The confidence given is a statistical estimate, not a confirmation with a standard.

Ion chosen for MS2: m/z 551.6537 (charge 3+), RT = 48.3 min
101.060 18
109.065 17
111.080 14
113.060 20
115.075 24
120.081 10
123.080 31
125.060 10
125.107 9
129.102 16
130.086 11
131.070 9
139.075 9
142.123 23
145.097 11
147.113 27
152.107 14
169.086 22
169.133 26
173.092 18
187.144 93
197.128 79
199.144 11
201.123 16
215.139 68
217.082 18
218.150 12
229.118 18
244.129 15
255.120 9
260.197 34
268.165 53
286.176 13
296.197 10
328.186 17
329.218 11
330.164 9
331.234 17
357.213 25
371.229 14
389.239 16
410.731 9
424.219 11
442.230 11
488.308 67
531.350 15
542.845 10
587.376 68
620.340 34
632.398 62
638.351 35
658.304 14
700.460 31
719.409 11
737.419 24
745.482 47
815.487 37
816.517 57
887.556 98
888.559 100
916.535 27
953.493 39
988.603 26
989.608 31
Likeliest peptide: VPVPTGSVTDLVVELK (very high, 99%)
Modified residues: none
Chemical formula: C75H129N17O24
Calculated monoisotopic mass: 1651.9396 Da
Bonds covered: 11 of 15
From protein: Glyceraldehyde-3-phosphate dehydrogenase (gap, A0A2A2UIN4)
Location: 235-250
Protein's organism: Streptomyces albidoflavus
Identified fragments:
129.102  y1-H2O
130.086  y1-NH3
147.113  y1
169.133  a2
197.128  b2
244.129  internal GSV
260.197  y2
296.197  b3
328.186  internal DLV
330.164  internal TDL
371.229  y3-H2O
389.239  y3
442.230  internal PTGSV
488.308  y4
587.376  y5
620.340  b7-H2O
638.351  b7
700.460  y6
719.409  b8-H2O
737.419  b8
815.487  y7
916.535  y8
953.493  b10

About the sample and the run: Protein cleavage by trypsin. The spectra come from Orbitrap Exploris 480, and fragmentation was by HCD.